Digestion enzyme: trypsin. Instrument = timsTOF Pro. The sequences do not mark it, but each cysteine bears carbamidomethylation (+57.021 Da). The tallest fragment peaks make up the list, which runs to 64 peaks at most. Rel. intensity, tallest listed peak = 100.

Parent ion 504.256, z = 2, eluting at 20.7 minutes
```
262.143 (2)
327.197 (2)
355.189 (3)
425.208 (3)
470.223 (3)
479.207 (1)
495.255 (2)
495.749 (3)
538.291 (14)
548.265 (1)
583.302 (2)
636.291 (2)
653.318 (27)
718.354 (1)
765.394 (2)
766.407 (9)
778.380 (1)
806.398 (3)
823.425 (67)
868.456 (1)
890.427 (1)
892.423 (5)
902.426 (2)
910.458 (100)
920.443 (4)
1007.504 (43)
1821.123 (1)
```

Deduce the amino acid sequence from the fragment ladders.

Charge 2+ and m/z 504.256 put the neutral mass of the precursor at 1006.497 Da.

y series, read from the C-terminus, beginning at water plus a proton (19.018):
y? 425.208: +406.190 = residues not identified by this step
y? 538.291: +113.083 = L/I
y? 653.318: +115.027 = D
y? 766.407: +113.089 = L/I
y? 823.425: +57.018 = G
y? 910.458: +87.033 = S
Subtract the last y ion from the whole peptide (MH+): 97.05 = P

b ions, from the N-terminus, starting at a proton (1.007):
b? 355.189: +354.182 = residues not identified by this step
b? 470.223: +115.034 = D
b? 583.302: +113.079 = L/I
Delta (MH+ - H2O - last b): 406.19 = residues not identified by this step

Sequence with mass gaps: PSGLDL<406.190>. Leu and Ile weigh the same, so both are written L.

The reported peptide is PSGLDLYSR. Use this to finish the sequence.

406.190 = YSR (calculated 406.196)
Whole peptide: calculated 1006.508 Da, measured 1006.497.

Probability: 0.99
Annotated peaks: y_3 at 425.21, y_4 at 538.29, y_5 at 653.32, y_6 at 766.41, y_7 at 823.43, y_8 at 910.46, b_4 at 355.19, b_5 at 470.22, b_6 at 583.30, y_5-NH3 at 636.29, y_7-NH3 at 806.40, a_4 at 327.20, precursor-H2O++ at 495.26, precursor-NH3++ at 495.75, precursor at 1007.50, int. DLYS at 479.21